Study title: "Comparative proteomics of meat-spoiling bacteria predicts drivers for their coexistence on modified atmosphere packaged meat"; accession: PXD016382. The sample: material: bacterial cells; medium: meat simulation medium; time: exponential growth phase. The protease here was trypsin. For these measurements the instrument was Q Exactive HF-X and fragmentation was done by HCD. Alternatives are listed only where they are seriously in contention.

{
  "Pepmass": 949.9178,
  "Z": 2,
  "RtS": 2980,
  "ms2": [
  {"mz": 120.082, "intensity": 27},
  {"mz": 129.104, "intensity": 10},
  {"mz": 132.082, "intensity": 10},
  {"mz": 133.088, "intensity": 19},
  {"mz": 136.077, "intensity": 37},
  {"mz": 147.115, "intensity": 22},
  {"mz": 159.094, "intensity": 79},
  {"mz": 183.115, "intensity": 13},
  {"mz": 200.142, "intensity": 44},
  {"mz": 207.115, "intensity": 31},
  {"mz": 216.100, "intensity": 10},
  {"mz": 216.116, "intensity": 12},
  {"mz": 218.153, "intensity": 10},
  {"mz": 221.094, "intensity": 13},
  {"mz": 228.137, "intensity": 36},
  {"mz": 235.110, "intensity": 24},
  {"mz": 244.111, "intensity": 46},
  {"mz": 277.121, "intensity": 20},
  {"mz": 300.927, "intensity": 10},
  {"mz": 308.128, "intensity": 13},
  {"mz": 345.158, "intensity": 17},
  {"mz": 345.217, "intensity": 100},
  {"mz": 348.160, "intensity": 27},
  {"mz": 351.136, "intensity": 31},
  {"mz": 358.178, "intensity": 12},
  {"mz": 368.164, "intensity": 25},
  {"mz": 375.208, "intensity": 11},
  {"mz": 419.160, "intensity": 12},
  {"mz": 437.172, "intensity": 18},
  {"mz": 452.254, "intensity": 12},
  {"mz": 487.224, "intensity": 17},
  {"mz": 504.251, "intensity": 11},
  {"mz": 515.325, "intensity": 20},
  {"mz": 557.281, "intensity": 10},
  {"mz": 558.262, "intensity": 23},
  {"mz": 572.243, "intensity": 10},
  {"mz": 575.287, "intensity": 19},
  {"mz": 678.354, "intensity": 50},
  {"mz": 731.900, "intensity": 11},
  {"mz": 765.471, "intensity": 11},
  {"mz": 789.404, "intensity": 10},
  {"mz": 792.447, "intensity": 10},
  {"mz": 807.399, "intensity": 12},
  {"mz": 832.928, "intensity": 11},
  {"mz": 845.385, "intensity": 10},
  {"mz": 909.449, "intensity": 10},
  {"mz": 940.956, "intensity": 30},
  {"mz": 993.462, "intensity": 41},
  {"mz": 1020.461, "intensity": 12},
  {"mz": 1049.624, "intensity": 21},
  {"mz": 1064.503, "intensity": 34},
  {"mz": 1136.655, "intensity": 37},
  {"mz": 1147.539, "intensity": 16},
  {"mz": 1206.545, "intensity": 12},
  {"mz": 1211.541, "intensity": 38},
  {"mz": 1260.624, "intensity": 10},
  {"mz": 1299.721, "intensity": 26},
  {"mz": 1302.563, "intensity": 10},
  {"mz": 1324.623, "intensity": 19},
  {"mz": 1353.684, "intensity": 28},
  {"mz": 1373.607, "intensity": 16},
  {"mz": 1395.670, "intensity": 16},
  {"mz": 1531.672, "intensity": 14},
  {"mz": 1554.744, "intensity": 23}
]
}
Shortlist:
#1 YGSAENAWAHSQATGWY (more likely than not)
#2 YGSEANAWAHSQATGWY (less likely)
Assignments under the best match:
m/z 368.164: y2
m/z 1020.461: y9
m/z 1206.545: y10
m/z 221.094: b2
m/z 308.128: b3
m/z 1302.563: b12
m/z 1373.607: b13
m/z 1531.672: b15
m/z 136.077: immonium Y
m/z 159.094: immonium W
Likely interfering peptide: QVFEAIM[Oxidation]AGEEPESFAK [z=2] - y1 147.115, y2 218.153, b2 228.137, b3 375.208, y4 452.254, b4 504.251, b5 575.287, y6 678.354, y7 807.399, y9 993.462, y10 1064.503, y11 1211.541, y12 1324.623, y13 1395.670